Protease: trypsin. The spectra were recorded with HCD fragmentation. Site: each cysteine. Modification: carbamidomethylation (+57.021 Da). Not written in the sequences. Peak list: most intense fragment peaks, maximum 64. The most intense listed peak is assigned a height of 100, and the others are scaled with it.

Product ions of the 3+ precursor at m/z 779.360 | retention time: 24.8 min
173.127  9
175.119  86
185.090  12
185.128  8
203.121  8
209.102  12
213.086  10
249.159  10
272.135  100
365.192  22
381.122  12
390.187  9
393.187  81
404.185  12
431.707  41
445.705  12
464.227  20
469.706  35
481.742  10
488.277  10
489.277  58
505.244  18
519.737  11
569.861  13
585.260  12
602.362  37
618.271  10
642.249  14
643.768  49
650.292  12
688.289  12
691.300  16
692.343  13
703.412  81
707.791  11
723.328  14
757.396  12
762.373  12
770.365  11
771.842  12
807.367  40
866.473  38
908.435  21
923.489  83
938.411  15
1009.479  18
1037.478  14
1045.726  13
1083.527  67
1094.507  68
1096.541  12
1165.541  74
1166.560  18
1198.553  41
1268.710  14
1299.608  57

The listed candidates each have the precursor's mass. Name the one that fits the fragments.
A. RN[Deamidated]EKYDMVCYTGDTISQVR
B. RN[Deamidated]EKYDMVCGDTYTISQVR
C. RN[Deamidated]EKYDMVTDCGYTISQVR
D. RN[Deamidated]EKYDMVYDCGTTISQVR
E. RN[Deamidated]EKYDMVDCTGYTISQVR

Candidate C, RN[Deamidated]EKYDMVTDCGYTISQVR. In terms of matched b and y ions, the counts are 13 for A, 14 for B, 17 for C, 13 for D and 15 for E.

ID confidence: 99%
Peaks accounted for: {"175.12": "y1", "272.14": "b2", "381.12": "int CGY", "404.19": "b6 2+", "469.71": "b7 2+", "489.28": "y4", "602.36": "y5", "618.27": "b10-H2O 2+", "650.29": "y11 2+", "692.34": "b5", "703.41": "y6", "807.37": "b6", "866.47": "y7", "923.49": "y8", "938.41": "b7", "1009.48": "a8", "1037.48": "b8", "1083.53": "y9", "1198.55": "y10", "1299.61": "y11"}